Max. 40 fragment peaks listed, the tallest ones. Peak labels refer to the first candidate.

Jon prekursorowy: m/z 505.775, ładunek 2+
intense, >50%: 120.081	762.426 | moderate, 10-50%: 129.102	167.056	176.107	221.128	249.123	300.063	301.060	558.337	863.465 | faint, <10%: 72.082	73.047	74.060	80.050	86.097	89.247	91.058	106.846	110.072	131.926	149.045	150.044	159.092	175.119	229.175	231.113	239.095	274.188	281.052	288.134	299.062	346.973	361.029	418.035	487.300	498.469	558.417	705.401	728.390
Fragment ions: 175.119 (y1), 274.188 (y2), 487.300 (y4), 558.337 (y5), 705.401 (y6), 762.426 (y7), 863.465 (y8), 249.123 (b2), 231.113 (b2-H2O), 288.134 (b3-H2O), 221.128 (a2), 72.082 (imm(V)), 74.060 (imm(T)), 120.081 (imm(F))
Interpretation: FTGFANVVR (0.99)
Modifications: none
Formula: C47H71N13O12
Matched intensity: 65%

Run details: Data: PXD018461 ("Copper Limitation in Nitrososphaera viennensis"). The sample comes from Nitrososphaera viennensis EN76. Proteolysis was carried out with trypsin. Spectra from Q Exactive Plus. Fragment m/z values are singly charged equivalents where a charge could be assigned, and as recorded otherwise.